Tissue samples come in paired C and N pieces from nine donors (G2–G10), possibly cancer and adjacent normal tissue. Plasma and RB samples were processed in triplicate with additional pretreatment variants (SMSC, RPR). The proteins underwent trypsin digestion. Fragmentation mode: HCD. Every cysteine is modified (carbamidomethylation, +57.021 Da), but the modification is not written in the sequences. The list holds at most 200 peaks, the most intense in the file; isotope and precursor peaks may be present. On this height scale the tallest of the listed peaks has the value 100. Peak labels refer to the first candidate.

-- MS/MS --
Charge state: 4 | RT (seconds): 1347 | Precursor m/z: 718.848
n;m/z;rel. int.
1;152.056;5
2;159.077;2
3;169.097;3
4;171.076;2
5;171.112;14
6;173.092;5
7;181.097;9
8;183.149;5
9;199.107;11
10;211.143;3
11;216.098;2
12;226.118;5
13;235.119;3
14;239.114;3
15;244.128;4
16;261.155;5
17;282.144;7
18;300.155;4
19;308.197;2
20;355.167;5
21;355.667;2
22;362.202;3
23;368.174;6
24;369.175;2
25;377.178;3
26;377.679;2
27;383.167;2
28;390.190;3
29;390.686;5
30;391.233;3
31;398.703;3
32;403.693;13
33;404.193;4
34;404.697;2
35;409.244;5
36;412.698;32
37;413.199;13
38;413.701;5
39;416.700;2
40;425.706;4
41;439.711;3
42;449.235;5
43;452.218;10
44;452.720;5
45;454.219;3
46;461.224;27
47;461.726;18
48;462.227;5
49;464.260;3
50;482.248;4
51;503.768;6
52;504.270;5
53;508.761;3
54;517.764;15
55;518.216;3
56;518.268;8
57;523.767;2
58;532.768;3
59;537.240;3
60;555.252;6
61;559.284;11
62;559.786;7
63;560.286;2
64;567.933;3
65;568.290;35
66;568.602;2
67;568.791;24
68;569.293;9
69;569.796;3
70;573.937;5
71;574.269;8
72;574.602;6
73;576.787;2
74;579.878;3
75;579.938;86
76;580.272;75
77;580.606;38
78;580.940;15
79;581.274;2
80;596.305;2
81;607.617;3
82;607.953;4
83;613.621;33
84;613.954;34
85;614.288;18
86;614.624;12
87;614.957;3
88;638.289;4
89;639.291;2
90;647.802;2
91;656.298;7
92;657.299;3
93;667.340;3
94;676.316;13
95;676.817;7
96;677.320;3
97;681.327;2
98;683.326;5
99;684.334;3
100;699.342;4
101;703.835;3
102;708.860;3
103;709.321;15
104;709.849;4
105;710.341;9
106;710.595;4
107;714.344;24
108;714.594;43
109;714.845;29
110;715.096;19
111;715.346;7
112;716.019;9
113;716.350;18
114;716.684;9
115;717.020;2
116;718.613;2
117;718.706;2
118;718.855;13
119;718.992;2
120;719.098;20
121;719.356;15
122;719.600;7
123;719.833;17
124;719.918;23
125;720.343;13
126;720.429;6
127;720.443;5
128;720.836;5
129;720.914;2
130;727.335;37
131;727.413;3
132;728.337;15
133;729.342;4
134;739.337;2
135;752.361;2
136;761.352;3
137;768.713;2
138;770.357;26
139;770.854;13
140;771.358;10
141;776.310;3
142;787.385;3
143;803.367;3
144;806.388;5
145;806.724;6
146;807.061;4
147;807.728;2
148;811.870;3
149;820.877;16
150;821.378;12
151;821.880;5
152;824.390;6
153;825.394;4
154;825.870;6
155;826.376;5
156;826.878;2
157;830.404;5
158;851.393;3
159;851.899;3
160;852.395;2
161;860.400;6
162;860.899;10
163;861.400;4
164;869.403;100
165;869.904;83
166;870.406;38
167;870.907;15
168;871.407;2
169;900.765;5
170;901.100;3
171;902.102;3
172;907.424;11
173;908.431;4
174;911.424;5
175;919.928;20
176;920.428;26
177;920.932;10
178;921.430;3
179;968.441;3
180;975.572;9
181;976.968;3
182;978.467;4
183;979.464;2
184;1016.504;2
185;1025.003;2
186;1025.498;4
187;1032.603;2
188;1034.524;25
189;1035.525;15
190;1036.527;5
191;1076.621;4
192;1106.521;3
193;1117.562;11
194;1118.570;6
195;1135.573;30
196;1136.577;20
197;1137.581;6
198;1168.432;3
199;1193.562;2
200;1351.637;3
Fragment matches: y2+ +NK (261.155); y3+ +T (362.202); y4+ +S (449.235); y5+ +F (596.305); y8+ +HSS (907.424); y8++ (454.219); y9+ +A (978.467); y10+ +Q (1106.521); y11+ +S (1193.562); y12++ +T (647.802); y13++ +G (676.316); y16++ +TTS (820.877); y17++ +P (869.403); y17+++ (579.938); y18++ +T (919.928); y18+++ (613.621); y20++ +PI (1025.003); y21+++ +P (716.019); y27+++ (900.765); b2+ +AT (173.092); b6+ (555.252); b7+ +T (656.298); b8+ +A (727.335); b9+ +P (824.390); b9++ (412.698); b10++ +P (461.224); b11+ +I (1034.524); b11++ (517.764); b12+ +T (1135.573); b12++ (568.290); b14++ +PT (667.340); y2-NH3+ (244.128); y7-H2O+ (752.361); y7-NH3++ (377.178); y15-H2O++ (761.352); y16-H2O++ (811.870); y17-H2O++ (860.400); b6-H2O+ (537.240); b7-H2O+ (638.289); b8-H2O+ (709.321); b8-H2O++ (355.167); b9-H2O++ (403.693); b10-H2O++ (452.218); b11-H2O++ (508.761); b12-H2O+ (1117.562); b12-H2O++ (559.284); b15-H2O++ (708.860); a8+ (699.342); precursor-H2O++++ (714.344); precursor-NH3++++ (714.594); int(TG) (159.077); int(AP) (169.097); int(TP-CO) (171.112); int(TP-H2O) (181.097); int(PI-CO) (183.149); int(TP) (199.107); int(PI) (211.143); int(SQ) (216.098); int(TH) (239.114); int(TPT-H2O) (282.144); int(TPT) (300.155); int(PPI) (308.197); int(GSTH) (383.167); int(PPIT) (409.244); b8-H2O++ isotope (355.667); y7-NH3++ isotope (377.679); b9-H2O++ isotope (404.193); b9-H2O++ 2nd isotope (404.697); b9++ isotope (413.199); b9++ 2nd isotope (413.701); b10-H2O++ isotope (452.720); b10++ isotope (461.726); b10++ 2nd isotope (462.227); b11++ isotope (518.268); b12-H2O++ isotope (559.786); b12-H2O++ 2nd isotope (560.286); b12++ isotope (568.791); b12++ 2nd isotope (569.293); b12++ 3rd isotope (569.796); y17+++ isotope (580.272); y17+++ 2nd isotope (580.606); y17+++ 3rd isotope (580.940); y18+++ isotope (613.954); y18+++ 2nd isotope (614.288); y18+++ 3rd isotope (614.624); b7-H2O+ isotope (639.291); b7+ isotope (657.299); y13++ isotope (676.817); y13++ 2nd isotope (677.320); precursor-NH3++++ isotope (714.845); precursor-NH3++++ 2nd isotope (715.096); precursor-NH3++++ 3rd isotope (715.346); y21+++ isotope (716.350); y21+++ 2nd isotope (716.684); y21+++ 3rd isotope (717.020); b8+ isotope (728.337); b8+ 2nd isotope (729.342); y16++ isotope (821.378); y16++ 2nd isotope (821.880); b9+ isotope (825.394); y17-H2O++ isotope (860.899); y17-H2O++ 2nd isotope (861.400); y17++ isotope (869.904); y17++ 2nd isotope (870.406); y17++ 3rd isotope (870.907); y27+++ isotope (901.100); y8+ isotope (908.431); y18++ isotope (920.428); y18++ 2nd isotope (920.932); y18++ 3rd isotope (921.430); y9+ isotope (979.464); y20++ isotope (1025.498); b11+ isotope (1035.525); b11+ 2nd isotope (1036.527); b12-H2O+ isotope (1118.570); b12+ isotope (1136.577); b12+ 2nd isotope (1137.581)
Shortlist:
* ATGSTHTAPPITPTTSGTSQAHSSFSTNK | secure, 99%
Elemental formula: C120H190N36O46
Theoretical neutral mass: 2871.3635 Da
Explained intensity: 78%
Bond coverage: 20 of 28
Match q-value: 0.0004